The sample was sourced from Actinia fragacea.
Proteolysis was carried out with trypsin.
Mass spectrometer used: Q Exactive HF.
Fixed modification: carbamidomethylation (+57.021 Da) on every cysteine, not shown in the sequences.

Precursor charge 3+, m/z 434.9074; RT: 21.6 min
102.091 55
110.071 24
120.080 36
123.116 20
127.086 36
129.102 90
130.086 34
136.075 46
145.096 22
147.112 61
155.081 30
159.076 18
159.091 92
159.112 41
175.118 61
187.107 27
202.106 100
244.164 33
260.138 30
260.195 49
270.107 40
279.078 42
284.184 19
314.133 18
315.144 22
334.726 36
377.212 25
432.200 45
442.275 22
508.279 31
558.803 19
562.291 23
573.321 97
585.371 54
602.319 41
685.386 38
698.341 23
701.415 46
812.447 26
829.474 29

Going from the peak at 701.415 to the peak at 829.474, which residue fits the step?
It works out to 128.059, which fits glutamine (Q) (residue mass 128.059).

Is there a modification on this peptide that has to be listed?
None.

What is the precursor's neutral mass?
A neutral mass of 1301.700 Da follows from (m/z − 1.00728) × 3.

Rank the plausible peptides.
VSTWQKPSELK
Posterior probability: 0.99

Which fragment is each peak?
129.102,y_1-H2O
130.086,y_1-NH3
147.112,y_1
159.091,immonium W
159.112,a_2
187.107,b_2
260.195,y_2
314.133,int. PSE
508.279,y_8++
558.803,y_9++
573.321,y_5
602.319,y_10++
701.415,y_6
812.447,y_7-NH3
829.474,y_7

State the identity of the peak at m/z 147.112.
Peak at m/z 147.112, assigned y_1: the last residue (K), charge 1+.

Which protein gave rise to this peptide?
Pre-mRNA-processing factor 40 homolog B-like (LOC116307888, A0A6P8JBK3, Actinia tenebrosa), residues 185 to 195.